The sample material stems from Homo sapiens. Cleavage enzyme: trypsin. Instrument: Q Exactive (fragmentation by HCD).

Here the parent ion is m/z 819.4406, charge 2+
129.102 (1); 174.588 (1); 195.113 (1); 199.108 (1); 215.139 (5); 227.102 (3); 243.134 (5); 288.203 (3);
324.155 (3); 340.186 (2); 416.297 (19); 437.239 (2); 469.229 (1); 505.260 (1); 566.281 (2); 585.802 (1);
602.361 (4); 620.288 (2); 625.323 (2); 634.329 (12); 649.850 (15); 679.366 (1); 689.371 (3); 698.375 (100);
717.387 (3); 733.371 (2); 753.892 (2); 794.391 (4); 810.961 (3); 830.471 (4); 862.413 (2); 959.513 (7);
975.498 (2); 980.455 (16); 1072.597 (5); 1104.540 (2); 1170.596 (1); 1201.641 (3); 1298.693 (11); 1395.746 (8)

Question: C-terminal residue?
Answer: K, lysine.

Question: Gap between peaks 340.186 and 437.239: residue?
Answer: It works out to 97.053, which fits proline (P) (residue mass 97.053).

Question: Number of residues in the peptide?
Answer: Its length is 14 residues.

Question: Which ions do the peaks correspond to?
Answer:
416.297	y(3) +LRK
602.361	y(5) +AD
717.387	y(6) +D
830.471	y(7) +L
959.513	y(8) +E
1072.597	y(9) +I
1201.641	y(10) +E
1298.693	y(11) +P
649.850	y(11)++
1395.746	y(12) +P
698.375	y(12)++
243.134	b(2) +IE
340.186	b(3) +P
437.239	b(4) +P
566.281	b(5) +E
679.366	b(6) +I
129.102	y(1)-H2O
689.371	y(12)-H2O++
753.892	y(13)-H2O++
215.139	a(2)
195.113	internal PP
199.108	internal EP-CO
227.102	internal EP
324.155	internal EPP
469.229	internal PEIE

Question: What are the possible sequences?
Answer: IEPPEIELDADLRK, probability 0.99